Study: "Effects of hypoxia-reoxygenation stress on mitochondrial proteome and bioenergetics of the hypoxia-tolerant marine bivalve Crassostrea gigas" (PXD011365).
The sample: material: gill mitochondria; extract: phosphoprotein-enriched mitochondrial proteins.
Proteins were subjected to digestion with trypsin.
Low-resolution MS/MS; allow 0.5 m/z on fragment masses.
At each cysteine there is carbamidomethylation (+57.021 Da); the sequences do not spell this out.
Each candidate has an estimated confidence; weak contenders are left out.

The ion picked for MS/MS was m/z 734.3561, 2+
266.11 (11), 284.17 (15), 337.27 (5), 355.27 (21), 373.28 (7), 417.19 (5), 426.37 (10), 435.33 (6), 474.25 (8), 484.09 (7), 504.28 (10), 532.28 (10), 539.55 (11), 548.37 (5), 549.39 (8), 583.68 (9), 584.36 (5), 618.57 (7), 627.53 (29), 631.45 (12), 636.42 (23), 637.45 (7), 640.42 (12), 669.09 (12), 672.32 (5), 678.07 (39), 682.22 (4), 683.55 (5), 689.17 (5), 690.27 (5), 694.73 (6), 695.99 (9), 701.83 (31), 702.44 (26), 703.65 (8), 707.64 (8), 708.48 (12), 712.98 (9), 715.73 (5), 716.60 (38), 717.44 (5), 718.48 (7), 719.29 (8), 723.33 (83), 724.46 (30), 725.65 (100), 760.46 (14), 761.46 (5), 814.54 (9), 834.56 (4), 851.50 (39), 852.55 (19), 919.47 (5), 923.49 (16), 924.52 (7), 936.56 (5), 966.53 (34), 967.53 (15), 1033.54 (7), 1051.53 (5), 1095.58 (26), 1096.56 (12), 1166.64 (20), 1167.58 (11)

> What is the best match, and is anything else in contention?
[+42.0106]-ATSAEDKSSNFLR
Confidence in the match: very strong, 99%

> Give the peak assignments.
{"725.65": "precursor-18^2", "723.33": "y6", "851.50": "y7", "678.07": "y12^2", "966.53": "y8", "724.46": "y6 M+1", "627.53": "y11^2", "1095.58": "y9", "636.42": "y5", "355.27": "b4-18", "1166.64": "y10", "852.55": "y7 M+1", "284.17": "b3-18", "967.53": "y8 M+1", "1096.56": "y9 M+1", "1167.58": "y10 M+1", "532.28": "y4-17", "426.37": "y7^2", "549.39": "y4", "474.25": "a5", "637.45": "y5 M+1", "373.28": "b4", "1033.54": "b10", "435.33": "y3", "919.47": "b9", "548.37": "y9^2", "834.56": "y7-17"}

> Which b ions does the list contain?
b4, b9 and b10.